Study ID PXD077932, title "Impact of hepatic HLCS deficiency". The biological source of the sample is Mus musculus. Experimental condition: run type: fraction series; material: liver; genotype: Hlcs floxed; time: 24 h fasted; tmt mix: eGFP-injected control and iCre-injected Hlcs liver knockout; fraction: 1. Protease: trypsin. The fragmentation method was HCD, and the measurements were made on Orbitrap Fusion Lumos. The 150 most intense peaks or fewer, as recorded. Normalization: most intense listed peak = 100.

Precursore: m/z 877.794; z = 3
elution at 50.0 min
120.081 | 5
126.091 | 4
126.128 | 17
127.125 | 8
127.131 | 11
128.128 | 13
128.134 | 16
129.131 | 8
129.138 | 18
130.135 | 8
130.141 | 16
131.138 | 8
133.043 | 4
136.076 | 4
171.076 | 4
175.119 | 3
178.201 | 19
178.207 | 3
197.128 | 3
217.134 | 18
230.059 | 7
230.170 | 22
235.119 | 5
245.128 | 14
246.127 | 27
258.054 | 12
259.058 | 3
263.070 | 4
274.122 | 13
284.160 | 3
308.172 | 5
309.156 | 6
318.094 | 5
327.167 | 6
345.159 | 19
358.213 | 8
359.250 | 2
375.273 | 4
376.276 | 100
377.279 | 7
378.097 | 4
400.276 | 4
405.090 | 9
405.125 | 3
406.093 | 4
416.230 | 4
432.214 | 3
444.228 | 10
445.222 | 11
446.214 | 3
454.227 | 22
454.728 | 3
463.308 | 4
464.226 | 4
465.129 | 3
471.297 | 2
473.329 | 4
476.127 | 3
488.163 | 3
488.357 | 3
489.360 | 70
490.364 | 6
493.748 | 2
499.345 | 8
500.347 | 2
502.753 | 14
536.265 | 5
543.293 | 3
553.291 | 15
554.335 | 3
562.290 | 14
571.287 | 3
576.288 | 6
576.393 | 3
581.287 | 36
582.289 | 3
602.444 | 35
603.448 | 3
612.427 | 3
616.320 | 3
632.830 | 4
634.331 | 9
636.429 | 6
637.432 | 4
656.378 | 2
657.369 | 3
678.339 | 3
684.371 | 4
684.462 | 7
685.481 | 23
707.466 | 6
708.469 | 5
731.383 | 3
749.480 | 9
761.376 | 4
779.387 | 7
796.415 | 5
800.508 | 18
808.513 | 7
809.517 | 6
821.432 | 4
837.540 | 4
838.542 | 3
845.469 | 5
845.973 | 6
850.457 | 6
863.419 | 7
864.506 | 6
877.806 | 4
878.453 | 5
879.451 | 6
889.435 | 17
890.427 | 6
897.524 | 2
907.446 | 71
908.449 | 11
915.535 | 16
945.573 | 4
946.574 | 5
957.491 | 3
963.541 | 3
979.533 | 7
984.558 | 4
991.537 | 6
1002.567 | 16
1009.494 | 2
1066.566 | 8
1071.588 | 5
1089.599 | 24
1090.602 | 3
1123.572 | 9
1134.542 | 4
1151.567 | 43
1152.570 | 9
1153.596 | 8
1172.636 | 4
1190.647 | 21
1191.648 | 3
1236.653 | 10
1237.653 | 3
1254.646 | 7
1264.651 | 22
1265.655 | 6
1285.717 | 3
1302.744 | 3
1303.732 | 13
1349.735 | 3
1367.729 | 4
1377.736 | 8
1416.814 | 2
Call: C[Carbamidomethyl]IAVHPTQPFILTSSDDM[Oxidation]LIK[TMT6plex] 0.99
PTMs: carbamidomethylation on C1, oxidation on M18 and a TMT 6/10/11-plex tag on K21; Formula: C114[13C]4H192N27[15N]O35S2; Monoisotopic mass: 2630.3651 Da; Cleavages seen: 19 of 20; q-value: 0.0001; Protein match: Coatomer subunit beta' (Copb2, O55029); Neutral mass: 2630.360 Da
Assignments: y1 (376.276) | b8 (907.446) | y2 (489.360) | b10 (1151.567) | b5 (581.287) | y3 (602.444) | a2 (246.127) | y8-64 (1089.599) | y4-64 (685.481) | tag ion (230.170) | b11 (1264.651) | b8^2+ (454.227) | y9-64 (1190.647) | b3 (345.159) | int(PF-28) (217.134) | tag reporter (129.138) | y5-64 (800.508) | tag reporter (126.128) | b8-18 (889.435) | y7-64 (1002.567) | tag reporter (130.141) | tag reporter (128.134) | y6-64 (915.535) | a5 (553.291) | int(PF) (245.128) | b9^2+ (502.753) | b2 (274.122) | y10-64 (1303.732) | tag reporter (128.128) | b8 M+1 (908.449) | tag reporter (127.131) | b8-18^2+ (445.222) | a11 (1236.653) | b4 (444.228) | b10 M+1 (1152.570) | y4 (749.480) | a10 (1123.572) | tag reporter (130.135) | y7 (1066.566) | tag reporter (127.125) | int(PFI) (358.213) | b12 (1377.736) | y8 (1153.596) | tag reporter (131.138) | tag reporter (129.131) | y9 (1254.646) | y1 M+1 (377.279) | b7 (779.387) | y6 (979.533) | b10^2+ (576.288) | y2 M+1 (490.364) | y5 (864.506) | int(PTQ) (327.167) | a8 (879.451) | int(PTQ-18) (309.156) | b8-17 (890.427) | b11 M+1 (1265.655) | int(AVH) (308.172) | int(HP) (235.119) | int(SDD) (318.094) | immonium F (120.081) | b7-18 (761.376) | int(HPTQ) (464.226) | int(DM[Oxidation]) (263.070) | b11^2+ (632.830) | a1 (133.043) | y10 (1367.729) | y10^2+ (684.371) | int(DDM[Oxidation]) (378.097) | a4 (416.230) | b10-17 (1134.542) | b8^2+ M+1 (454.728) | y9-64 M+1 (1191.648) | b5 M+1 (582.289) | y8-64 M+1 (1090.602) | int(PTQPF) (571.287) | a11 M+1 (1237.653) | int(SDDM[Oxidation]) (465.129) | int(SSDD) (405.125) | a12 (1349.735) | y3 M+1 (603.448) | b13-17^2+ (731.383) | b6 (678.339) | y1-17 (359.250) | int(PFIL) (471.297) | b9-18^2+ (493.748) | y11-64 (1416.814)